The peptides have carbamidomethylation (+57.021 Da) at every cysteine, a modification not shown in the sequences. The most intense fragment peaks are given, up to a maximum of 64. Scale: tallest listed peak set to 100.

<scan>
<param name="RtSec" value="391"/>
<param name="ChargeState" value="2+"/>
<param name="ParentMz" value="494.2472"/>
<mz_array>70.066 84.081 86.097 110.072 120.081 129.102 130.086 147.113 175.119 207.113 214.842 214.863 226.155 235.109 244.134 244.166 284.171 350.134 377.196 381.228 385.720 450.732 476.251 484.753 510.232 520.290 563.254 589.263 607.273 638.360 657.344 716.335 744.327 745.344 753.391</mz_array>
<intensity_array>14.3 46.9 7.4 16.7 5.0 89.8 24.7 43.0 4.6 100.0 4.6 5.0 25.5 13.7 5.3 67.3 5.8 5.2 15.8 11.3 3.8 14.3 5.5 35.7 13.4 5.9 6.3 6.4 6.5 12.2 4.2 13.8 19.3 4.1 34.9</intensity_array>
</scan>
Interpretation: SFDKEHPK, probability 0.99
Monoisotopic mass: 986.4821 Da | Matched intensity: 86% | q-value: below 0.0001 | Protein match: Probable methylthioribulose-1-phosphate dehydratase (A0A7M6UC83) | Protein positions: 15-22 | Neutral mass: 986.480 Da | Stretches of unproven order: K4-E5
Assigned peaks: 70.066: imm(P), 84.081: imm(K-NH3), 110.072: imm(H), 120.081: imm(F), 129.102: y1-H2O, 130.086: y1-NH3, 147.113: y1, 207.113: a2, 226.155: y2-H2O, 235.109: b2, 244.166: y2, 350.134: b3, 377.196: y6^2, 381.228: y3, 450.732: y7^2, 510.232: DKEH internal, 589.263: b5-H2O, 607.273: b5, 638.360: y5, 716.335: a6, 744.327: b6, 753.391: y6

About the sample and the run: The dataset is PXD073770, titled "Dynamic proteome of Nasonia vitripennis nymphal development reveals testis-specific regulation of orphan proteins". The sample was taken from Nasonia vitripennis. The enzyme used for digestion was trypsin. The instrument in this experiment was Q Exactive HF.